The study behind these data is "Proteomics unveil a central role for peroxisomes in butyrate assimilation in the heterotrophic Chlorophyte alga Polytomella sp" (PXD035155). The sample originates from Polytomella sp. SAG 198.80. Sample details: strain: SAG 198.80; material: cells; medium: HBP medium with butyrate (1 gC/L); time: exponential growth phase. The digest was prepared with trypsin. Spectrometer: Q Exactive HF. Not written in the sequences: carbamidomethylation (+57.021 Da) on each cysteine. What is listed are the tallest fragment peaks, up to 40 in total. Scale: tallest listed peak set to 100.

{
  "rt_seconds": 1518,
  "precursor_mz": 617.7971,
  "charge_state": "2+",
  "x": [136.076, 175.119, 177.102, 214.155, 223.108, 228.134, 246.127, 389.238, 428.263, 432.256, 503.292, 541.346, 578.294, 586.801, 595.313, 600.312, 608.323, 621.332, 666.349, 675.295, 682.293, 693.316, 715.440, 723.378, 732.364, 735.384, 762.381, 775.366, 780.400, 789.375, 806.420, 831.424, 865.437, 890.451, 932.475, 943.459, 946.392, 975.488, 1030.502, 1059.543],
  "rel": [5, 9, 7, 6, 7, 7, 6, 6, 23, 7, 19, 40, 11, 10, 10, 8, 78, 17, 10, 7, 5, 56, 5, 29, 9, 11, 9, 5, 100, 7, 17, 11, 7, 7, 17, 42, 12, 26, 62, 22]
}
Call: GFSYGGYAGLSR (99%)
Modifications: none
Elemental formula: C56H79N15O17
Monoisotopic mass: 1233.5778 Da
Precursor mass error: +1.5 ppm
Explained intensity: 40%
Backbone bonds with an ion: 8 of 11
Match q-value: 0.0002
Protein match: Phospho-2-dehydro-3-deoxyheptonate aldolase (PPAR00522_LOCUS17952, A0A7S0YNX8)
Position in protein: 225-236
Residues the ladder does not order: G1-F2, G9-S11
Peak annotations:
* 136.076 = imm(Y)
* 175.119 = y1
* 177.102 = a2
* 432.256 = y4
* 503.292 = y5
* 666.349 = y6
* 723.378 = y7
* 762.381 = y8-H2O
* 780.400 = y8
* 943.459 = y9
* 1030.502 = y10